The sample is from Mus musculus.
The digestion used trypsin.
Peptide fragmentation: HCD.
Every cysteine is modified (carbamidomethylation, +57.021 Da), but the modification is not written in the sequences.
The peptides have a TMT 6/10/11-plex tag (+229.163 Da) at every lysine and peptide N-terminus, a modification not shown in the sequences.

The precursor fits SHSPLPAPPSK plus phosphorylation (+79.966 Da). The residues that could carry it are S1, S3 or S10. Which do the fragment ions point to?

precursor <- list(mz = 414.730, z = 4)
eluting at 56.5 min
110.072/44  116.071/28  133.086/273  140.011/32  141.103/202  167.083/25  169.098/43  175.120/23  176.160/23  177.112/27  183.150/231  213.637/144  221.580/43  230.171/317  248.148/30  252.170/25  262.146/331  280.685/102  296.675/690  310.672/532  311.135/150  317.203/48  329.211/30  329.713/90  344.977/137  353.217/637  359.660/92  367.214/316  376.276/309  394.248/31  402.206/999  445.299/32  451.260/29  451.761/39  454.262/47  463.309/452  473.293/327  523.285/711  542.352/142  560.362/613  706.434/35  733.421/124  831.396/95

The modification must be on S3, not on S1, to fit b1+ at 317.203 and b2+ at 454.262. Take b3++ at 311.135, y2+ at 463.309 and y3+ at 560.362: this evidence fits S3 and not S10. The modified residue is S3: SHS[Phospho]PLPAPPSK.

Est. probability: 99%
Peaks accounted for: Imm-H at 110.072, int. PA-CO at 141.103, int. PA at 169.098, tag ion at 230.171, b3-H3PO4++ at 262.146, y3++ at 280.685, b4-H3PO4++ at 310.672, b3++ at 311.135, b1+ at 317.203, y4++ at 329.211, b4++ at 359.660, b5-H3PO4++ at 367.214, y1+ at 376.276, y2-H2O+ at 445.299, b7-H3PO4++ at 451.260, b2+ at 454.262, y2+ at 463.309, b3-H3PO4+ at 523.285, y3-H2O+ at 542.352, y3+ at 560.362, b5-H3PO4+ at 733.421, b5+ at 831.396